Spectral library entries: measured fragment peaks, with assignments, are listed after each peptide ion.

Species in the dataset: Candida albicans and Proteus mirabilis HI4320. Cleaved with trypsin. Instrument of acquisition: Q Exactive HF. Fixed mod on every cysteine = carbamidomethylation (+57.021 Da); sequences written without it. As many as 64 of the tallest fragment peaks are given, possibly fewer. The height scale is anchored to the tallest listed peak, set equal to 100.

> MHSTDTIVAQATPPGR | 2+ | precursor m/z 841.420
1445.65 (3)
1413.74 (34) y14
1395.71 (6)
1367.58 (4)
1326.70 (14) y13
1309.65 (3)
1226.63 (4)
1225.66 (9) y12
1195.52 (7)
1110.63 (14) y11
1009.55 (7)
1008.48 (4)
917.43 (6)
908.44 (4)
896.49 (24) y9
885.40 (3)
818.36 (3)
797.43 (21) y8
786.35 (5) b7
768.33 (5) b7-H2O
726.39 (9) y7
703.33 (13)
673.26 (4) b6
656.25 (3)
655.25 (6) b6-H2O
618.36 (3)
598.33 (9) y6
572.21 (4) b5
554.20 (3)
527.30 (7) y5
426.31 (4)
426.25 (43) y4
409.22 (18) y4-NH3
377.21 (6)
366.21 (7)
356.18 (11)
356.14 (13) b3
341.11 (3)
338.13 (4) b3-H2O
329.19 (5) y3
312.17 (5) y3-NH3
308.12 (3)
270.14 (3) int(ATP)
269.16 (6)
269.11 (100) b2
252.08 (25)
251.15 (5)
241.11 (16) a2
237.13 (8)
225.10 (10) int(HS)
223.16 (8)
221.10 (7)
218.69 (3)
214.12 (4)
209.14 (10)
196.09 (10)
193.11 (6)
186.12 (8)
185.13 (5)
175.12 (13) y1
166.06 (20)
157.13 (18)
148.09 (8)
129.10 (4)
Confidence: 99%

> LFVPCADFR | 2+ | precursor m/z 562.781
864.40 (12) y7
765.33 (66) y6
668.28 (14) y5
508.25 (7) y4
450.85 (6)
444.15 (12) int(PCAD)
347.10 (7) int(CAD)
329.13 (6) int(PCA)
322.19 (84) y2
302.84 (16)
261.16 (55) b2
258.09 (14) int(PC)
252.48 (5)
245.09 (11)
233.17 (100) a2
228.58 (6)
209.79 (5)
197.13 (6) int(VP)
175.12 (29) y1
173.13 (15)
170.06 (6)
169.13 (7) int(VP-CO)
159.09 (45)
158.09 (5) y1-NH3
136.08 (12)
130.09 (8)
129.10 (8)
128.90 (6)
124.77 (6)
120.08 (88) immonium F
Confidence: 99%

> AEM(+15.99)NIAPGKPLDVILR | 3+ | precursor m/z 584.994
1302.62 (9)
1107.68 (35) y10
943.46 (14)
825.52 (100) y7
774.50 (10)
740.35 (15)
646.36 (12)
629.33 (44)
615.38 (18) y5
500.35 (34) y4
401.29 (11) y3
375.17 (9) int(M(+15.99)NI)
342.13 (11)
302.81 (22)
298.12 (12)
288.20 (22) y2
283.18 (48) int(PGK)
262.09 (23)
203.91 (9)
201.12 (16)
201.09 (20) b2
200.14 (15)
199.18 (34)
198.09 (9)
197.13 (11)
186.12 (34)
183.15 (20)
175.12 (39) y1
173.09 (25) a2
171.08 (11)
170.06 (14)
169.13 (20)
159.09 (51)
159.08 (10)
155.08 (16)
147.11 (11)
141.10 (14)
136.08 (19)
130.09 (14)
129.10 (92)
120.08 (29)
Confidence: 99%